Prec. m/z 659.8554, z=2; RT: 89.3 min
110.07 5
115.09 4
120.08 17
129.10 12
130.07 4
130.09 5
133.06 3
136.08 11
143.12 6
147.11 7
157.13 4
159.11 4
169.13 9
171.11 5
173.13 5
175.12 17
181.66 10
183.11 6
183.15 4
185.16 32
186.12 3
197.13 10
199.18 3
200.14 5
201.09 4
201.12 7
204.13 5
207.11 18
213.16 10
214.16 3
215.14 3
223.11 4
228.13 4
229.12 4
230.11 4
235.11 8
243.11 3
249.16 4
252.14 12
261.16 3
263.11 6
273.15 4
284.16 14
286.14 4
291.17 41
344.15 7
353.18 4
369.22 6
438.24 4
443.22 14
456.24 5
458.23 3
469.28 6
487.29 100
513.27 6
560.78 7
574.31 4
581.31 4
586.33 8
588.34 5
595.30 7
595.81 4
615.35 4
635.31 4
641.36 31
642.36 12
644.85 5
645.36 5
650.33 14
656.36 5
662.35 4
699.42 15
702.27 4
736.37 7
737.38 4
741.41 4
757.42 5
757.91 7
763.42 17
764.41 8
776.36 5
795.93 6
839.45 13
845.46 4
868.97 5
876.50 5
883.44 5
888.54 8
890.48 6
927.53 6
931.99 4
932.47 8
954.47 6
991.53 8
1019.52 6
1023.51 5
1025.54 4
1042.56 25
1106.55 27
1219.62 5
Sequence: VIDDIITM[Oxidation]LNR
Conf.: very strong, 99%
Other candidates: none
Mass error: +0.0 ppm
Backbone bonds with an ion: 6 of 10
Protein: Uncharacterized HTH-type transcriptional regulator Rv0681 (Rv0681, O53789)
Precursor neutral mass: 1317.696 Da
Identified fragments: 175.12 y(1)+, 650.33 y(5)+, 763.42 y(6)+, 876.50 y(7)+, 991.53 y(8)+, 1106.55 y(9)+, 213.16 b(2)+, 443.22 b(4)+, 586.33 y(5)-CH4SO+, 699.42 y(6)-CH4SO+, 927.53 y(8)-CH4SO+, 1042.56 y(9)-CH4SO+, 185.16 a(2)+

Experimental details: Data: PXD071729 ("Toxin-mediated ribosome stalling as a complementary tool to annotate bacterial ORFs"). The specimen is from Mycobacterium tuberculosis H37Rv. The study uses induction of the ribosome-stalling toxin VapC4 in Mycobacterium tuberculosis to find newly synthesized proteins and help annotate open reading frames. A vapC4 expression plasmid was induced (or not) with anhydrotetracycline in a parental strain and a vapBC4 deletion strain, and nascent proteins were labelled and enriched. Protease used: trypsin. Data acquired on Orbitrap Eclipse.